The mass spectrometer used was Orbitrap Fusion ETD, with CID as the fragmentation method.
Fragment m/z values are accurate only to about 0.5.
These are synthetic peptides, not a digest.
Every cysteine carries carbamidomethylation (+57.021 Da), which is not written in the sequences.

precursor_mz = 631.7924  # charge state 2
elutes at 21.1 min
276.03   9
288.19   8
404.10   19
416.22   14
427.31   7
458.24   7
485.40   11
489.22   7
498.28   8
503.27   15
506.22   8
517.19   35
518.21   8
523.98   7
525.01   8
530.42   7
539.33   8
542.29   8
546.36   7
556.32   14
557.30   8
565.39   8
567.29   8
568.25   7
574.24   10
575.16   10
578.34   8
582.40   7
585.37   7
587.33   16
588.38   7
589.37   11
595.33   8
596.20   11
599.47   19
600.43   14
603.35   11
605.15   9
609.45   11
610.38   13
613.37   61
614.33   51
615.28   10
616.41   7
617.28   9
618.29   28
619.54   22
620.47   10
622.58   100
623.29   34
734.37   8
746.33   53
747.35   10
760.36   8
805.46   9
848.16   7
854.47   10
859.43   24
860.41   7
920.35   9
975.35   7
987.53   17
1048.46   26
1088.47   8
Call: DCQIQDSQLR
P(correct): 0.99
Mods: only the fixed ones; Molecular formula: C49H83N17O20S; Backbone bonds with an ion: 9 of 9; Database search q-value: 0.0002; Observed mass: 1261.570 Da
What each peak is:
276.03   9 (b2)
288.19   8 (y2)
404.10   19 (b3)
416.22   14 (y3)
427.31   7 (?)
458.24   7 (?)
485.40   11 (?)
489.22   7 (a4)
498.28   8 (?)
503.27   15 (y4)
506.22   8 (?)
517.19   35 (b4)
518.21   8 (b4 13C)
523.98   7 (?)
525.01   8 (?)
530.42   7 (?)
539.33   8 (?)
542.29   8 (?)
546.36   7 (?)
556.32   14 (?)
557.30   8 (?)
565.39   8 (?)
567.29   8 (?)
568.25   7 (?)
574.24   10 (y9^2)
575.16   10 (?)
578.34   8 (?)
582.40   7 (?)
585.37   7 (?)
587.33   16 (?)
588.38   7 (?)
589.37   11 (?)
595.33   8 (?)
596.20   11 (?)
599.47   19 (?)
600.43   14 (?)
603.35   11 (?)
605.15   9 (?)
609.45   11 (?)
610.38   13 (?)
613.37   61 (?)
614.33   51 (?)
615.28   10 (?)
616.41   7 (?)
617.28   9 (a5)
618.29   28 (y5)
619.54   22 (?)
620.47   10 (?)
622.58   100 (parent-18^2)
623.29   34 (?)
734.37   8 (?)
746.33   53 (y6)
747.35   10 (y6 13C)
760.36   8 (b6)
805.46   9 (?)
848.16   7 (?)
854.47   10 (?)
859.43   24 (y7)
860.41   7 (y7 13C)
920.35   9 (?)
975.35   7 (b8)
987.53   17 (y8)
1048.46   26 (?)
1088.47   8 (b9)